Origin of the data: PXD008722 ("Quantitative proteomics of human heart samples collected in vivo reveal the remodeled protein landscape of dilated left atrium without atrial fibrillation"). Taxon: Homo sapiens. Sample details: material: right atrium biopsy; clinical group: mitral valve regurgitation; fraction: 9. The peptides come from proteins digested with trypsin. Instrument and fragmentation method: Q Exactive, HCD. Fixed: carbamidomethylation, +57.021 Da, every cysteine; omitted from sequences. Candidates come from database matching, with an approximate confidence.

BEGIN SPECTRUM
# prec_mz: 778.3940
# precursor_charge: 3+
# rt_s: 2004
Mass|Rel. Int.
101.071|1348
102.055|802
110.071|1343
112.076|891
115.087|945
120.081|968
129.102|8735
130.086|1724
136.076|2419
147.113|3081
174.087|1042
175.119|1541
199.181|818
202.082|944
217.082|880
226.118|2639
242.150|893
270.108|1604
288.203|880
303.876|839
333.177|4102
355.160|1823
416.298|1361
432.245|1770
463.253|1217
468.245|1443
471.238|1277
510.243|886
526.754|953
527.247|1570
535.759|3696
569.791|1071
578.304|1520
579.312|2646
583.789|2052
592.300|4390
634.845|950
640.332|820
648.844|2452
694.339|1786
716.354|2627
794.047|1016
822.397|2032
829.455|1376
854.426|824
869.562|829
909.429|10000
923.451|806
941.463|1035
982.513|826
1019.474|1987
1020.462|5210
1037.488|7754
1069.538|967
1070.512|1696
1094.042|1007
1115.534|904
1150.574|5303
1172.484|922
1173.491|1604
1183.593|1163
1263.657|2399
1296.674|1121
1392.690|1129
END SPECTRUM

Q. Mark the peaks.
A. y1 = 147.11, y3 = 333.18, y4 = 432.25, y5 = 579.31, y6 = 694.34, y7 = 822.40, y8 = 909.43, y9 = 1037.49, y10 = 1150.57, y11 = 1263.66, y12 = 1392.69, b2 = 202.08, b6 = 716.35, b8 = 941.46, b8(2+) = 471.24, b9 = 1070.51, b9(2+) = 535.76, b10 = 1183.59, b10(2+) = 592.30, b11 = 1296.67, b11(2+) = 648.84, y1-18 = 129.10, y1-17 = 130.09, y9-18 = 1019.47, y9-17 = 1020.46, y9-18(2+) = 510.24, b8-18 = 923.45, b9-18(2+) = 526.75, b9-17(2+) = 527.25, b10-17(2+) = 583.79, b11-17(2+) = 640.33, a2 = 174.09, PQ internal = 226.12, LQ internal = 242.15, EPQ internal = 355.16, PQEL internal = 468.25, immonium Q = 101.07, immonium E = 102.06, immonium F = 120.08

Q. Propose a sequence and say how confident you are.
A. NSKKEEPQELLQSQDFVGEK
Reliability: almost certain

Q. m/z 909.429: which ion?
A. The ion at m/z 909.429 is y8, corresponding to the last 8 residues (SQDFVGEK), charge 1+.

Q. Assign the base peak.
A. m/z 909.429 is due to y8, that is, the last 8 residues (SQDFVGEK), charge 1+.

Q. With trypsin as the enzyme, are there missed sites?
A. Missed sites: 2, after K3 and K4.

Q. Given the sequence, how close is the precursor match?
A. The error is +2.4 ppm, given a calculated m/z of 778.3922.